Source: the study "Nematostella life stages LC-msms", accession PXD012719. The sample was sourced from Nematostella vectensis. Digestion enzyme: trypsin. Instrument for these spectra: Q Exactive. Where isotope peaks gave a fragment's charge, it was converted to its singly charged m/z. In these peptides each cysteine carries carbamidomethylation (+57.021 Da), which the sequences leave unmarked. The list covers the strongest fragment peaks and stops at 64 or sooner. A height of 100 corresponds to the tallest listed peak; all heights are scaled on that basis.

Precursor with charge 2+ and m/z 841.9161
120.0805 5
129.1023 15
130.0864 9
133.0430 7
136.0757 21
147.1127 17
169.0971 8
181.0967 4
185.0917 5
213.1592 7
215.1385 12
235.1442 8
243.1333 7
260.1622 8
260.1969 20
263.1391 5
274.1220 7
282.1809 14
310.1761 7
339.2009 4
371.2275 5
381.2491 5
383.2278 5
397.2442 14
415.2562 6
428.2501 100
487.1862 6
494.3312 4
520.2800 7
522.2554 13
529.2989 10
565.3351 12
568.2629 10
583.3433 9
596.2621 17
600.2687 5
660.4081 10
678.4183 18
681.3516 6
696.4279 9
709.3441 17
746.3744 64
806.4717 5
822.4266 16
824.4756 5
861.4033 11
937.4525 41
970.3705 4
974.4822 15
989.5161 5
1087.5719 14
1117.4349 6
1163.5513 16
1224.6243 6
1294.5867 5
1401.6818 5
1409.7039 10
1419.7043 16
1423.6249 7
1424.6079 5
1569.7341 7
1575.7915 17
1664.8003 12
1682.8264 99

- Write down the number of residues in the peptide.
  14 residues in total.

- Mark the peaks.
  129.1023 y1-H2O, 130.0864 y1-NH3, 133.0430 imm. C(cam), 147.1127 y1, 260.1969 y2, 274.1220 b2, 371.2275 y3-H2O, 487.1862 internal-PEME, 520.2800 y4, 568.2629 a5, 596.2621 b5, 600.2687 internal-PEMEL, 681.3516 a6, 709.3441 b6, 746.3744 y6, 822.4266 b7, 861.4033 y7, 937.4525 b8, 974.4822 y8, 1087.5719 y9, 1163.5513 b10, 1224.6243 y10, 1294.5867 b11, 1409.7039 y12, 1423.6249 b12, 1569.7341 y13, 1682.8264 p

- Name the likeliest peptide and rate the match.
  ICANHLIDPEMELK (almost certain, 99%)

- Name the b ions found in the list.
  b2, b5, b6, b7, b8, b10, b11 and b12.

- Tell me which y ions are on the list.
  y1, y2, y4, y6, y7, y8, y9, y10, y12 and y13.

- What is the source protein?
  RanBD1 domain-containing protein (NEMVEDRAFT_v1g185023, A7S303), residues 92 to 105.

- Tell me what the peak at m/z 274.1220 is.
  The ion b2 accounts for m/z 274.1220: the first 2 residues (IC), charge 1+.